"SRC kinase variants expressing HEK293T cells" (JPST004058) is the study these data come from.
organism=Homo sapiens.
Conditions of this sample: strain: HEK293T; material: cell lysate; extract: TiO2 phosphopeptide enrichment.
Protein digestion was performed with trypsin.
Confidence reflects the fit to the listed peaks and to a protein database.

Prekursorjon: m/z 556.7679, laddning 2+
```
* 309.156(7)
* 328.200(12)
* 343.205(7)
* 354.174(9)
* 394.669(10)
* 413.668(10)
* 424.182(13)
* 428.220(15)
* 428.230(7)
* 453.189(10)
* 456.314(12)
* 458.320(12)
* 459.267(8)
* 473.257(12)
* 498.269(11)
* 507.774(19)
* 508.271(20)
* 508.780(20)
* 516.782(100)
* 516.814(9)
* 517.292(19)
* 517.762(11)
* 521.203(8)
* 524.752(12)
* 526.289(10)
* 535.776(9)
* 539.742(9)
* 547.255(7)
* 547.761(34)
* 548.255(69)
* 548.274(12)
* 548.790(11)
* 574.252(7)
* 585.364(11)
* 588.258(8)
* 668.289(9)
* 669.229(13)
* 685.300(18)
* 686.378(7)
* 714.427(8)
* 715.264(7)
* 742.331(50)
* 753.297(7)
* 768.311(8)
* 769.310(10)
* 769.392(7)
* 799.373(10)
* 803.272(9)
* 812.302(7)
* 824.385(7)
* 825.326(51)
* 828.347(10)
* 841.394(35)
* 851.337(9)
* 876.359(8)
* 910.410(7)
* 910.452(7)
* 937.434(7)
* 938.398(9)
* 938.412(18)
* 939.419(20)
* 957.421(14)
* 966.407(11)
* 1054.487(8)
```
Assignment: RDVGPY[Phospho]GIR
Match confidence: 0.99
Chemical formula: C45H74N15O16P; Theoretical neutral mass: 1111.5176 Da; Matched intensity: 42%; Bond coverage: 7 of 8; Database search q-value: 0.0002; Protein: Nucleosome-remodeling factor subunit BPTF (BPTF, Q12830)
Peak assignments: y3-NH3 = 328.200, a3 = 343.205, b3-NH3 = 354.174, b4 = 428.230, precursor-H3PO4^2+ = 507.774, precursor-H3PO4^2+ isotope = 508.271, precursor-H2O^2+ = 547.761, precursor-NH3^2+ = 548.255, y4 = 588.258, y5-NH3 = 668.289, y5 = 685.300, y6 = 742.331, b6 = 768.311, y7-NH3 = 824.385, b7 = 825.326, y7 = 841.394, b8 = 938.412, b8 isotope = 939.419